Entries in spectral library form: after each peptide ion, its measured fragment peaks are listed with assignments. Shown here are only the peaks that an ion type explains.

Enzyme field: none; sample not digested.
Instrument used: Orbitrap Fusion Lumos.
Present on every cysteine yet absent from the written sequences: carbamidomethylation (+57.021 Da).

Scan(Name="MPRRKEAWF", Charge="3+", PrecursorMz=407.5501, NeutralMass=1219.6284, peakList=[(104.053,2,"Imm-M"),(120.080,20,"Imm-F"),(159.091,6,"Imm-W"),(166.086,12,"y1"),(390.716,1,"b6-H2O²⁺"),(669.393,3,"b5"),(770.442,4,"a6"),(781.411,2,"b6-NH3"),(798.442,11,"b6"),(841.479,14,"a7"),(852.448,3,"b7-NH3"),(869.475,12,"b7"),(1027.558,100,"a8"),(1038.526,2,"b8-NH3"),(1055.552,19,"b8"),(1089.589,1,"y8")])
ID confidence: 0.99